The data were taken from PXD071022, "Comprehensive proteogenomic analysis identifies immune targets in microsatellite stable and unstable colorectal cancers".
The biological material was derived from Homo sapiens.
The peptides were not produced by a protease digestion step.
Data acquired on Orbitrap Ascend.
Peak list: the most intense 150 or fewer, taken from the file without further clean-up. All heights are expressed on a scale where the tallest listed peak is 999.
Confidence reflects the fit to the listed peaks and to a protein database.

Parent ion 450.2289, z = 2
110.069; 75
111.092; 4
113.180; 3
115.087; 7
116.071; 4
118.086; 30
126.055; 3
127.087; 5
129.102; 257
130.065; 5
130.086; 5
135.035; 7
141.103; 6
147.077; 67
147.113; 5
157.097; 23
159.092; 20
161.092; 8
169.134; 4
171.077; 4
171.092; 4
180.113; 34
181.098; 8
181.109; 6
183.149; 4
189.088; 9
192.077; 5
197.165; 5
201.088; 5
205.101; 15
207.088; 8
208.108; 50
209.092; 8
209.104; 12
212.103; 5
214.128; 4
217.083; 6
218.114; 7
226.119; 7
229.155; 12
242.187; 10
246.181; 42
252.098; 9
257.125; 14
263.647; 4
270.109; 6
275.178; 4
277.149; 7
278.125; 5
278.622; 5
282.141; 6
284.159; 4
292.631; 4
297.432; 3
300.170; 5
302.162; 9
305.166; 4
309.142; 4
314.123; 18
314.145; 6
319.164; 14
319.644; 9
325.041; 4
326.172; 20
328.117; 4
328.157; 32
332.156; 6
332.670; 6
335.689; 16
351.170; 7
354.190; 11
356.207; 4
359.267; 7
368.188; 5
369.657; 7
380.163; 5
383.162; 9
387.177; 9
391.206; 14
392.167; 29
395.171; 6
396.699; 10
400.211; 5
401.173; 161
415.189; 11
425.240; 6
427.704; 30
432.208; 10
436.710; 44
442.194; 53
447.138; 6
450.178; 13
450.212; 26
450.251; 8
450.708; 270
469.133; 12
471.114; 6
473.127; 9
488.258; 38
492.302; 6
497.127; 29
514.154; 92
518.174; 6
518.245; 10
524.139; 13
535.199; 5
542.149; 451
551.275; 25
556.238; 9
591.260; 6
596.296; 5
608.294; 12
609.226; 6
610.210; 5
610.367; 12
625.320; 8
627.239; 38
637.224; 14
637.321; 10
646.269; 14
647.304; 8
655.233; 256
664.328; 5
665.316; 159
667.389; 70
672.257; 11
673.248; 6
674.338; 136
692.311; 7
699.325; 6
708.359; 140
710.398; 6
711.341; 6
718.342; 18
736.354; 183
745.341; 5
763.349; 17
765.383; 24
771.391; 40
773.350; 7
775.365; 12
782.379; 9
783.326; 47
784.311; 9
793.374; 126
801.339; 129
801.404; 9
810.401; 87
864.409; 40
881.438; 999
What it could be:
- QPWRGGAGA [secure]
Modified residues: none
Chemical formula: C39H58N14O11
Error: +2.6 ppm
Explained intensity: 20%
Bonds covered: 8 of 8
Protein: snRNA-activating protein complex subunit 4 (SNAPC4, Q5SXM2)
Location: 581-589
Species: Homo sapiens
Annotated peaks:
m/z 736.354: b7-NH3
m/z 665.316: b6-NH3
m/z 674.338: y7
m/z 793.374: b8-NH3
m/z 810.401: b8
m/z 147.077: y2
m/z 208.108: b2-H2O
m/z 771.391: y8
m/z 488.258: y6
m/z 551.275: b4-NH3
m/z 159.092: immonium W
m/z 257.125: y4-H2O
m/z 608.294: b5-NH3
m/z 396.699: b8-H2O++
m/z 209.092: b2-NH3
m/z 625.320: b5
m/z 226.119: b2
m/z 218.114: y3
m/z 332.670: b6-H2O++
m/z 395.171: b3-NH3
m/z 332.156: y5
m/z 664.328: b6-H2O
m/z 400.211: WRG internal
m/z 368.188: b7-H2O++